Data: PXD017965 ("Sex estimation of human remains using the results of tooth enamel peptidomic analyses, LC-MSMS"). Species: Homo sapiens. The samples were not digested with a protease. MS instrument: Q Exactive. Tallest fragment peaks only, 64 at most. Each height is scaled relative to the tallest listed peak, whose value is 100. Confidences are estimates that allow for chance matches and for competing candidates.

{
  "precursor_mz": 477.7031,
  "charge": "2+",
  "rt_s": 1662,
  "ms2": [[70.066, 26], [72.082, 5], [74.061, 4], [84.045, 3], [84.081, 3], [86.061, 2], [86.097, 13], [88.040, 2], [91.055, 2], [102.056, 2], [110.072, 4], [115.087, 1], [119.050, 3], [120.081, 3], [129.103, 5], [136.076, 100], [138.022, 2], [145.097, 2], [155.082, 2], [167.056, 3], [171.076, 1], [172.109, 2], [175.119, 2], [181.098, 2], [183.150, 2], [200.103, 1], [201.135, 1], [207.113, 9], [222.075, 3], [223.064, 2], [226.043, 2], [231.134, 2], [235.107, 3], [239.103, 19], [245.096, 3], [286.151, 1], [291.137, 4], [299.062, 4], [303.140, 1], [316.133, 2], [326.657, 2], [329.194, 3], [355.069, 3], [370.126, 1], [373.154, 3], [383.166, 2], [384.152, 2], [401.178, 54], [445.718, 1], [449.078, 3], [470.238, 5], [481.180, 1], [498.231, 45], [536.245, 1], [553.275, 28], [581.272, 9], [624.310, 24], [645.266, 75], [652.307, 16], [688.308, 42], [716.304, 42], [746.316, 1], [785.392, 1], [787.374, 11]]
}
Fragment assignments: y2 239.103; b2 286.151; b3 401.178; b4 498.231; b5 645.266; b6 716.304; b3-H2O 383.166; b3-NH3 384.152; b5-CH4SO 581.272; b6-CH4SO 652.307; a4 470.238; a6 688.308; internal AY-CO 207.113; internal AY 235.107; internal PM[Oxidation] 245.096; internal PM[Oxidation]A 316.133; Imm-P 70.066; Imm-E-H2O 84.045; Imm-D 88.040; Imm-E 102.056; Imm-Y 136.076
Hits: {"REDPM[Oxidation]AYG": 0.95}
Chemical formula: C39H59N11O15S
Mass error: +0.4 ppm
Share of listed intensity explained: 74%
Backbone bonds with an ion: 5 of 7
Taxon: Homo sapiens